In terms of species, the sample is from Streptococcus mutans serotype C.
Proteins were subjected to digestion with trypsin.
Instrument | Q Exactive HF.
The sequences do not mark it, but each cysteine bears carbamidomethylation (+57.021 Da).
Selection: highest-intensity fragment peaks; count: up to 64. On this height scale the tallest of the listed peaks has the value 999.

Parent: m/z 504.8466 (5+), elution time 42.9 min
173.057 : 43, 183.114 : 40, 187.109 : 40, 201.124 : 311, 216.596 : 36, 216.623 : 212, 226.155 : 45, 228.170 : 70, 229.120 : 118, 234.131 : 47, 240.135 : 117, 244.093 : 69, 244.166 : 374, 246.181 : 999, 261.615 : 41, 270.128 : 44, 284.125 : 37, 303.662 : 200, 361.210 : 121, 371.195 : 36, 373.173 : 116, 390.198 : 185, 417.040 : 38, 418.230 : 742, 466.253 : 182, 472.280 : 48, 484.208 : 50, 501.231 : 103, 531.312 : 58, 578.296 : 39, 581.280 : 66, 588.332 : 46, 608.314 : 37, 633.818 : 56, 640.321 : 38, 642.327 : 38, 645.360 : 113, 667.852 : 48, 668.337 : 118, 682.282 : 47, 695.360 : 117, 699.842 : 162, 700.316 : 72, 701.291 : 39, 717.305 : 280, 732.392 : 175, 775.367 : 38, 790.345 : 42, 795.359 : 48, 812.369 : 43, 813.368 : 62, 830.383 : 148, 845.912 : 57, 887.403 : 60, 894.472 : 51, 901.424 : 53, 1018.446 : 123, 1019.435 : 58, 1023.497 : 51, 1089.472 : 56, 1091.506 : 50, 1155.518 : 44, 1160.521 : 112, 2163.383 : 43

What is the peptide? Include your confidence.
KEDQTDIAAMKEHYQSGGLGDVK
Confidence: 99%
Other candidates: -

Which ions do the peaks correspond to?
int GD: 173.057
int DI-CO: 201.124
y2-H2O: 228.170
int DI: 229.120
b2-H2O: 240.135
int DQ: 244.093
y2: 246.181
y3: 361.210
int DIAA: 371.195
b3: 373.173
y4: 418.230
b4-NH3: 484.208
b4: 501.231
y5: 531.312
y6: 588.332
y18^3: 640.321
y7: 645.360
b6: 717.305
y8: 732.392
b7-H2O: 812.369
b7-NH3: 813.368
b7: 830.383
y16^2: 845.912
b8: 901.424
y10: 1023.497

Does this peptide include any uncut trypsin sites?
The missed-cleavage count is 2, with no cut after K1 and K11.

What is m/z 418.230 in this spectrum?
m/z 418.230: y4, the last 4 residues (GDVK), charge 1+.